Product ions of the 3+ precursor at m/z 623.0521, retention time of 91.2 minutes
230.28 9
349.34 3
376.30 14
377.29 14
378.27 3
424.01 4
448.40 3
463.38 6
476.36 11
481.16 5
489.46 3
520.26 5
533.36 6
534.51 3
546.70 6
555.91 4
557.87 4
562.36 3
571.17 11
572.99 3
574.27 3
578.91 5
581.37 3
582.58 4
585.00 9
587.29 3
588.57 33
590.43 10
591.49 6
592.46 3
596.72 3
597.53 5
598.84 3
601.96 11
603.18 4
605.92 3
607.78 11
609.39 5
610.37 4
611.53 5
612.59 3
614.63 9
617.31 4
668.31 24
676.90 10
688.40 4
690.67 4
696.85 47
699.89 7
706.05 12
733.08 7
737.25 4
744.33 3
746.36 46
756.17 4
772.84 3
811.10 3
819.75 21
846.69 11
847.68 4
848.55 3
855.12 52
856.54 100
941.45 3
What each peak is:
349.34 → a(1)
376.30 → y(1)
377.29 → b(1)
378.27 → b(1)+i
448.40 → a(2)
476.36 → b(2)
533.36 → b(3)
534.51 → b(3)+i
562.36 → y(5)^2
668.31 → y(8)^2
696.85 → y(9)^2
746.36 → b(10)^2 or y(10)^2
846.69 → y(3)
847.68 → y(3)+i
Shortlist:
  (tmt)-FVGPGGYNLK(tmt)K(tmt), 99%
Mods: a TMT 6/10/11-plex tag on the N-terminus, a TMT 6/10/11-plex tag on K10 and a TMT 6/10/11-plex tag on K11 | Monoisotopic mass: 1866.1336 Da | Error: +0.5 ppm | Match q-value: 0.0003 | Taxon: Homo sapiens | Observed mass: 1866.134 Da

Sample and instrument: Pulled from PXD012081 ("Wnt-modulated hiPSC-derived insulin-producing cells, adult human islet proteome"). Taxonomy: Homo sapiens. Sample conditions: run type: fraction series; material: hiPSC-derived pancreatic endocrine cells and adult pancreatic islets (mixed in TMT pool); extract: basic pH reversed-phase peptide fraction. Digest: trypsin. Mass spectrometer Orbitrap Fusion, fragmentation CID. Expect fragment mass errors of up to 0.5 m/z.